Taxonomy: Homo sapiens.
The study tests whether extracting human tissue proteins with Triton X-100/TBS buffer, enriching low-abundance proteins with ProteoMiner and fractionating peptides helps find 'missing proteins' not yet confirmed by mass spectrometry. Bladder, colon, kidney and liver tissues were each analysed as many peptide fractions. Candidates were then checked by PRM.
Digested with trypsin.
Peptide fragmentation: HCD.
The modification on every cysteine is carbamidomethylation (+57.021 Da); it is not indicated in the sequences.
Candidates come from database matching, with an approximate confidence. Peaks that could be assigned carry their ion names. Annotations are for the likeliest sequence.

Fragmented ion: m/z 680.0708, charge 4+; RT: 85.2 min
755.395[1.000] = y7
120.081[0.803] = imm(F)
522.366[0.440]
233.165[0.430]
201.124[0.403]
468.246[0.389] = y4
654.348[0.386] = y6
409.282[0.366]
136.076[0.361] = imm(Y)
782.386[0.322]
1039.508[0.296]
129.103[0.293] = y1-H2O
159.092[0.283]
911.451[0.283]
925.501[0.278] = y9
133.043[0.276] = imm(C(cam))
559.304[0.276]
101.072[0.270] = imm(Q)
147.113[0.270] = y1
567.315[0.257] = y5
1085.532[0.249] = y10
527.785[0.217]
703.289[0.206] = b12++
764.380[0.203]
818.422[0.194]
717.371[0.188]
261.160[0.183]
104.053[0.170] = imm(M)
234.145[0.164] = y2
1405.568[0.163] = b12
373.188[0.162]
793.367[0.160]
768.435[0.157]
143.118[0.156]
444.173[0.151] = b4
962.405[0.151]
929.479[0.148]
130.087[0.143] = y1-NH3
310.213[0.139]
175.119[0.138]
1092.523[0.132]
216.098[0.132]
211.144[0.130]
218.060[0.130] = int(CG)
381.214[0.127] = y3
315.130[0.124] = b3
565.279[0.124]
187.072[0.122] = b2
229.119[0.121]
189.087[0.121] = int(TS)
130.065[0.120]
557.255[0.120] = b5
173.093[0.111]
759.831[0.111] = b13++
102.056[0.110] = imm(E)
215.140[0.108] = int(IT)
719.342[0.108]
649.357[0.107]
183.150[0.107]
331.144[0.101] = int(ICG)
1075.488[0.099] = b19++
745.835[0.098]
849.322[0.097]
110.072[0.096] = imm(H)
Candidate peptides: {"ADQELMTYSHDNIICGITSVSFSK via the M+1 peak": "high"}
Intensity explained: 52%
Cleavages seen: 15 of 23
From protein: Guanine nucleotide-binding protein G(I)/G(S)/G(T) subunit beta-1 (GNB1, P62873)
Position in protein: 257-280
Species: Homo sapiens
Order not fixed by the main ion series: A1-D2, M6-N12, G16-I17